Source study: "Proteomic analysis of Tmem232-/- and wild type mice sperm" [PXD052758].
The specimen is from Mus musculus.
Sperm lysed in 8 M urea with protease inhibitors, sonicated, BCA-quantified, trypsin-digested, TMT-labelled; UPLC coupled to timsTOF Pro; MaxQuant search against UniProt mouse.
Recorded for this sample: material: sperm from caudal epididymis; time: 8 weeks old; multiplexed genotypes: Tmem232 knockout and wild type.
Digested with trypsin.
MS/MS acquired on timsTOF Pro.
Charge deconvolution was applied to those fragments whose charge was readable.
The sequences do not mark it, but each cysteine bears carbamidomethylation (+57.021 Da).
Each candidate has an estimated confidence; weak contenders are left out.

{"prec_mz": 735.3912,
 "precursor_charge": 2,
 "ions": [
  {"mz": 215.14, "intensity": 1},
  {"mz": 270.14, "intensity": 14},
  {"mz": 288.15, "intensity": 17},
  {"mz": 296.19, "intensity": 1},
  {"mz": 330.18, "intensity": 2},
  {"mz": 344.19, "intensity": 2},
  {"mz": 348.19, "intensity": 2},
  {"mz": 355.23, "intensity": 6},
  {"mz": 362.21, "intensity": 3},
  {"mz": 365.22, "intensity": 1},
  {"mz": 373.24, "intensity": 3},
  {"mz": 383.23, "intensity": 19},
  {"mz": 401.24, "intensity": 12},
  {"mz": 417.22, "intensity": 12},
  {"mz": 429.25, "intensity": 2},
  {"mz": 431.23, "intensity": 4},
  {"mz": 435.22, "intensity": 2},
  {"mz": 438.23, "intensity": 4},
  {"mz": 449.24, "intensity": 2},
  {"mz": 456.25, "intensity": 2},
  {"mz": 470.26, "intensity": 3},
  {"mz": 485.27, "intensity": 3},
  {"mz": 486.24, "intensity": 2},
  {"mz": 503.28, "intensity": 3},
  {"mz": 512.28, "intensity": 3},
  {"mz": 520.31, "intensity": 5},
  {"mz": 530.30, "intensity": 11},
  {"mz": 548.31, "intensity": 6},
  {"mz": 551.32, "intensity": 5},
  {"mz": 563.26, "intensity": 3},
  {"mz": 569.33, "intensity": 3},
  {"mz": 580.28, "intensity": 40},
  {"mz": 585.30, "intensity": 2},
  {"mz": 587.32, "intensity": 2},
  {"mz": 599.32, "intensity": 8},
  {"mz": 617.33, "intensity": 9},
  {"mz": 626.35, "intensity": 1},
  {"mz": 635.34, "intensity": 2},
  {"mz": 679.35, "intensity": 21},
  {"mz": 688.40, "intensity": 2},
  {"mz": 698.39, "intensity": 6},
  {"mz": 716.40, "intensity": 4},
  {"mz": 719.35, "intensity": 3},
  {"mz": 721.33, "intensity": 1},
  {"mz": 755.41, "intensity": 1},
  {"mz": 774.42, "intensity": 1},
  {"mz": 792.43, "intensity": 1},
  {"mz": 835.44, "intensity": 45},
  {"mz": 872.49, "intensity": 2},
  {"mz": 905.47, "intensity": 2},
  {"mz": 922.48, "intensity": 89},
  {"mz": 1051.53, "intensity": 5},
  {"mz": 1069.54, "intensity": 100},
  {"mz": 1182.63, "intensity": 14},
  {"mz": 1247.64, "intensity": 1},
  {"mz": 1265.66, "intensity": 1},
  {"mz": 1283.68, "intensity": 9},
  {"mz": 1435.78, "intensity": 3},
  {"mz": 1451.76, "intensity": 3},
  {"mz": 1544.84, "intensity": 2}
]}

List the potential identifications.
SVTIFSVGVYGANR - 99%

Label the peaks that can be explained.
215.14 (int(TI)), 270.14 (b3-H2O), 288.15 (b3), 330.18 (int(IFS-H2O)), 344.19 (int(TIF-H2O)), 348.19 (int(IFS)), 362.21 (int(TIF)), 373.24 (a4), 383.23 (b4-H2O), 401.24 (b4), 417.22 (y4), 449.24 (int(TIFS)), 520.31 (a5), 530.30 (b5-H2O), 548.31 (b5), 563.26 (y5-NH3), 580.28 (y5), 617.33 (b6-H2O), 635.34 (b6), 679.35 (y6), 716.40 (b7-H2O), 719.35 (y7-NH3), 835.44 (y8), 872.49 (b9-H2O), 922.48 (y9), 1051.53 (y10-H2O), 1069.54 (y10), 1182.63 (y11), 1265.66 (y12-H2O), 1283.68 (y12)

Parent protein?
Collagen alpha-5(VI) chain (Col6a5, A6H584), residues 787 to 800.

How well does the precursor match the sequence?
The m/z calculates to 735.3910, so the error is +0.3 ppm.

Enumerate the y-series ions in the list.
y4, y5, y6, y8, y9, y10, y11 and y12.